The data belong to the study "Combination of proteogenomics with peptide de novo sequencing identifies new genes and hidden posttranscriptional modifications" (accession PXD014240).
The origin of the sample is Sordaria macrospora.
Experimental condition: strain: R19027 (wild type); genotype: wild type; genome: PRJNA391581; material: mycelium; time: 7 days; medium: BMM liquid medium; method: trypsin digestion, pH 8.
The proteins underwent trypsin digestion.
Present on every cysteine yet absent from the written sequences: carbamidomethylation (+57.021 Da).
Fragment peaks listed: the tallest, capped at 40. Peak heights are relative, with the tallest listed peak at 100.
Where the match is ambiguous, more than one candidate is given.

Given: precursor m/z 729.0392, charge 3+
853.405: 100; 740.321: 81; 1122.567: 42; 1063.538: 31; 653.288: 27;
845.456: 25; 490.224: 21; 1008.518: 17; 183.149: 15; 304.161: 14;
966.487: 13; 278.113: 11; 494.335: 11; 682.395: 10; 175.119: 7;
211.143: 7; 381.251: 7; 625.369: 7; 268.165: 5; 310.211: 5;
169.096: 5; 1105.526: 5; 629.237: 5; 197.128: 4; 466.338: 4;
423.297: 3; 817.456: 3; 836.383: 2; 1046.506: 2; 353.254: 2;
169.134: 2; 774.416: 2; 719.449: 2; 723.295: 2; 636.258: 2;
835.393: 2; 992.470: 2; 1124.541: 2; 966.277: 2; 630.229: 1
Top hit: APVLLMGYYNPLLSYGEER
Posterior probability: 99%
Next best: none found
Molecular formula: C101H153N23O29S | Precursor error: +1.5 ppm | Matched intensity: 97% | Cleavages seen: 16 of 18 | Organism: Sordaria macrospora | Residues whose order the peaks leave open: A1-P2, G16-E17
Fragment assignments: 169.096 [b2+], 169.134 [int. PV-CO], 175.119 [y1+], 183.149 [int. PL-CO], 197.128 [int. PV], 211.143 [int. PL], 268.165 [b3+], 278.113 [int. YN], 304.161 [y2+], 310.211 [int. PVL], 353.254 [a4+], 381.251 [b4+], 423.297 [int. PVLL], 466.338 [a5+], 490.224 [y4+], 494.335 [b5+], 625.369 [b6+], 636.258 [y5-NH3+], 653.288 [y5+], 682.395 [b7+], 723.295 [y6-NH3+], 740.321 [y6+], 835.393 [y7-H2O+], 836.383 [y7-NH3+], 845.456 [b8+], 853.405 [y7+], 966.487 [y8+], 1008.518 [b9+], 1046.506 [y9-NH3+], 1063.538 [y9+], 1105.526 [b10-NH3+], 1122.567 [b10+]